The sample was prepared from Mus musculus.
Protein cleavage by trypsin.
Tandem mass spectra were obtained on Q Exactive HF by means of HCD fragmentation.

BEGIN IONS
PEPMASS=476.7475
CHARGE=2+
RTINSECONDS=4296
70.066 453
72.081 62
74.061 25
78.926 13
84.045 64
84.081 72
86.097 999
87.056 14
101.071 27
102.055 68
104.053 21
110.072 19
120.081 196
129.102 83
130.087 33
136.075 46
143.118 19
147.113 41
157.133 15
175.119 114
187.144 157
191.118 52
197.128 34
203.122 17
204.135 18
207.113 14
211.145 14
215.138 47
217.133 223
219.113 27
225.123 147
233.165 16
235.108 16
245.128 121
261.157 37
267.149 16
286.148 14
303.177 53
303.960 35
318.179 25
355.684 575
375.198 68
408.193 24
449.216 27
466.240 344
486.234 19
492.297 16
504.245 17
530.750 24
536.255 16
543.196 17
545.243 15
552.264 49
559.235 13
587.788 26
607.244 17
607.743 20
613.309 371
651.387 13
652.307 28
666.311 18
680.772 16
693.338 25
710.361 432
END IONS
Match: [+42.0106]-SLPFYQR
Confidence in the match: 0.99
Mass error: -1.0 ppm; Cleavages seen: 5 of 6; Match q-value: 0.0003; Source protein: Myomesin-1 (Myom1, Q62234); Location: 2-8; Protein's organism: Mus musculus; Residues the ladder does not order: S1-L2
Assigned peaks: imm. L/I at 86.10, y(5) 2+ at 355.68, imm. P at 70.07, y(5) at 710.36, y(4) at 613.31, y(3) at 466.24, internal PF-CO at 217.13, imm. F at 120.08, b(2)-H2O at 225.12, internal PF at 245.13, y(1) at 175.12, a(1) at 102.06, imm. Q-NH3 at 84.05, y(2) at 303.18, a(2) at 215.14, imm. Y at 136.08, y(3)-NH3 at 449.22, imm. Q at 101.07, y(5)-NH3 at 693.34, internal PFY at 408.19, y(2)-NH3 at 286.15, internal LP at 211.15